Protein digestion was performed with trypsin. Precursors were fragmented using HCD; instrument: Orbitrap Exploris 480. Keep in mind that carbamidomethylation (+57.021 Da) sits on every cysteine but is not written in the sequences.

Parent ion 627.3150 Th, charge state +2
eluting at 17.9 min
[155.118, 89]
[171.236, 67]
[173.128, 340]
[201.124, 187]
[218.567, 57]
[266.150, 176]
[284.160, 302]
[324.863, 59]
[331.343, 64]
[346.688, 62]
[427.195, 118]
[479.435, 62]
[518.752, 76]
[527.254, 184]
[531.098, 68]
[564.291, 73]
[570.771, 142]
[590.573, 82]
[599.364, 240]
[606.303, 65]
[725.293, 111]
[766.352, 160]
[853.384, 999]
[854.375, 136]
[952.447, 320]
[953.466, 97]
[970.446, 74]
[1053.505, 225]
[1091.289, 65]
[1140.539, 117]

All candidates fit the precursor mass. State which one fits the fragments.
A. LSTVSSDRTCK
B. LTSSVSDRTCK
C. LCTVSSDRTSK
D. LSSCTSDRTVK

A, namely LSTVSSDRTCK. Counting the matched b and y ions gives 10 for A, 5 for B, 2 for C and 5 for D.

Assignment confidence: very likely
Assignments:
173.13 a2
201.12 b2
284.16 b3-H2O
427.20 y7(2+)
527.25 y9(2+)
564.29 y4
570.77 y10(2+)
766.35 y6
853.38 y7
952.45 y8
1053.51 y9
1140.54 y10